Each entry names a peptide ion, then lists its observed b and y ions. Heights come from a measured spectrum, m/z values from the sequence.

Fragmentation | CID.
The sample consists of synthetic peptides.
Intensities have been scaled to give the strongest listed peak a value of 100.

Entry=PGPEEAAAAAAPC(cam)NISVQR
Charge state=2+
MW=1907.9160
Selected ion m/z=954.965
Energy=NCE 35
303.178; 1% "y2" | 381.177; 7% "b4" | 402.246; 1% "y3" | 489.278; 6% "y4" | 510.219; 9% "b5" | 581.257; 5% "b6" | 602.362; 1% "y5" | 629.322; 1% "y12²⁺" | 652.294; 9% "b7" | 700.359; 1% "y14²⁺"
716.405; 2% "y6" | 723.331; 15% "b8" | 764.880; 1% "y15²⁺" | 794.368; 21% "b9" | 829.402; 1% "y16²⁺" | 865.405; 31% "b10" | 876.436; 1% "y7" | 877.928; 3% "y17²⁺" | 906.439; 1% "y18²⁺" | 936.442; 45% "b11"
973.488; 100% "y8" | 1033.495; 1% "b12" | 1044.526; 51% "y9" | 1115.563; 45% "y10" | 1186.600; 35% "y11" | 1193.526; 1% "b13" | 1257.637; 22% "y12" | 1307.568; 1% "b14" | 1328.674; 15% "y13" | 1399.711; 9% "y14"
1420.653; 5% "b15" | 1507.685; 1% "b16" | 1528.754; 3% "y15" | 1606.753; 1% "b17" | 1657.796; 1% "y16" | 1734.812; 2% "b18" | 1754.849; 1% "y17" | 1811.870; 1% "y18"
//

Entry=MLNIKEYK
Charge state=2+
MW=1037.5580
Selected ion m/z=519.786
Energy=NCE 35
147.113; 2% "y1" | 245.132; 20% "b2" | 284.160; 2% "y4²⁺" | 310.176; 52% "y2" | 359.175; 26% "b3" | 365.202; 1% "b6²⁺" | 397.724; 36% "y6²⁺" | 439.219; 15% "y3" | 446.733; 3% "b7²⁺" | 454.266; 24% "y7²⁺"
472.259; 14% "b4" | 567.314; 36% "y4" | 600.354; 4% "b5" | 680.398; 23% "y5" | 729.396; 54% "b6" | 794.441; 100% "y6" | 892.460; 28% "b7" | 907.525; 14% "y7"
//

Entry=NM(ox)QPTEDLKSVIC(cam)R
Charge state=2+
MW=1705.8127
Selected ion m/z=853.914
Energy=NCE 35
262.086; 10% "b2" | 335.150; 9% "y2" | 390.144; 13% "b3" | 438.260; 2% "y7²⁺" | 448.234; 19% "y3" | 487.197; 2% "b4" | 537.250; 1% "b9²⁺" | 547.302; 12% "y4" | 560.295; 1% "y9²⁺" | 580.766; 2% "b10²⁺"
588.245; 1% "b5" | 630.300; 3% "b11²⁺" | 634.334; 55% "y5" | 659.345; 31% "y11²⁺" | 717.287; 6% "b6" | 723.375; 11% "y12²⁺" | 762.429; 21% "y6" | 796.892; 16% "y13²⁺" | 832.314; 48% "b7" | 875.513; 45% "y7"
945.398; 9% "b8" | 990.540; 22% "y8" | 1073.493; 7% "b9" | 1119.583; 6% "y9" | 1160.525; 3% "b10" | 1220.630; 7% "y10" | 1259.594; 7% "b11" | 1317.683; 100% "y11" | 1372.678; 5% "b12" | 1445.742; 6% "y12"
1532.708; 3% "b13" | 1592.777; 1% "y13"
//

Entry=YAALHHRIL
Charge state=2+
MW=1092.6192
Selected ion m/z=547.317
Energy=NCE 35
235.108; 16% "b2" | 245.186; 2% "y2" | 269.677; 1% "y4²⁺" | 306.145; 26% "b3" | 338.206; 19% "y5²⁺" | 347.177; 1% "b6²⁺" | 394.748; 11% "y6²⁺" | 401.287; 21% "y3" | 419.229; 4% "b4" | 425.228; 43% "b7²⁺"
430.267; 39% "y7²⁺" | 465.785; 15% "y8²⁺" | 481.770; 47% "b8²⁺" | 538.346; 100% "y4" | 556.288; 11% "b5" | 675.405; 53% "y5" | 693.347; 10% "b6" | 788.489; 9% "y6" | 849.448; 3% "b7" | 859.526; 7% "y7"
930.563; 1% "y8" | 962.532; 1% "b8"
//

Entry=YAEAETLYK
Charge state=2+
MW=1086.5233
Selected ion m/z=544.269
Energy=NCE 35
235.108; 34% "b2" | 262.658; 1% "y4²⁺" | 310.176; 7% "y2" | 327.179; 1% "y5²⁺" | 364.150; 14% "b3" | 423.260; 3% "y3" | 427.219; 1% "y7²⁺" | 435.187; 7% "b4" | 462.737; 1% "y8²⁺" | 524.308; 9% "y4"
564.230; 2% "b5" | 653.350; 17% "y5" | 665.278; 1% "b6" | 724.388; 41% "y6" | 778.362; 3% "b7" | 853.430; 100% "y7" | 924.467; 13% "y8" | 941.425; 4% "b8"
//

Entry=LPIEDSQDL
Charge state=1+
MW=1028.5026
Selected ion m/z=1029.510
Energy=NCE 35
324.228; 2% "b3" | 375.187; 1% "y3" | 453.271; 11% "b4" | 462.219; 1% "y4" | 568.298; 26% "b5" | 577.246; 1% "y5" | 655.330; 13% "b6" | 706.289; 15% "y6" | 783.388; 28% "b7" | 819.373; 3% "y7"
898.415; 100% "b8" | 916.426; 20% "y8"
//

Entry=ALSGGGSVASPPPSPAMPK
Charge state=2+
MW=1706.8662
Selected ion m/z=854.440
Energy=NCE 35
244.166; 1% "y2" | 272.160; 1% "b3" | 329.182; 1% "b4" | 375.206; 2% "y3" | 386.203; 1% "b5" | 443.225; 1% "b6" | 446.243; 1% "y4" | 461.247; 1% "y9²⁺" | 530.257; 1% "b7" | 540.281; 1% "y11²⁺"
543.296; 10% "y5" | 589.816; 1% "y12²⁺" | 629.325; 5% "b8" | 630.328; 2% "y6" | 633.332; 1% "y13²⁺" | 690.353; 1% "y15²⁺" | 700.362; 8% "b9" | 718.864; 2% "y16²⁺" | 727.381; 2% "y7" | 762.380; 5% "y17²⁺"
787.394; 26% "b10" | 824.433; 8% "y8" | 884.447; 1% "b11" | 921.486; 100% "y9" | 981.500; 1% "b12" | 1008.518; 31% "y10" | 1078.553; 1% "b13" | 1079.555; 28% "y11" | 1165.585; 7% "b14" | 1178.624; 4% "y12"
1262.638; 1% "b15" | 1265.656; 2% "y13" | 1322.677; 1% "y14" | 1333.675; 3% "b16" | 1379.699; 1% "y15" | 1436.720; 1% "y16" | 1464.715; 10% "b17" | 1523.752; 1% "y17" | 1561.768; 1% "b18"
//

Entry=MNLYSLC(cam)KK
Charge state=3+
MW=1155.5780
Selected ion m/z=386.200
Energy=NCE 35
138.108; 1% "y2²⁺" | 147.113; 1% "y1" | 218.123; 1% "y3²⁺" | 246.091; 5% "b2" | 274.665; 1% "y4²⁺" | 275.208; 1% "y2" | 318.181; 1% "y5²⁺" | 359.175; 2% "b3" | 399.713; 7% "y6²⁺" | 435.238; 1% "y3"
456.255; 40% "y7²⁺" | 505.744; 1% "b8²⁺" | 513.276; 100% "y8²⁺" | 522.238; 1% "b4" | 548.323; 1% "y4" | 609.270; 1% "b5" | 635.354; 1% "y5" | 722.354; 1% "b6" | 798.418; 1% "y6"
//

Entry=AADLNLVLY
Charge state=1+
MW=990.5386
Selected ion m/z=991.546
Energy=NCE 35
295.165; 1% "y2" | 394.234; 1% "y3" | 485.235; 4% "b5" | 507.318; 1% "y4" | 598.320; 23% "b6" | 621.361; 1% "y5" | 697.388; 85% "b7" | 734.445; 1% "y6" | 810.472; 100% "b8" | 849.472; 1% "y7"
920.509; 1% "y8"
//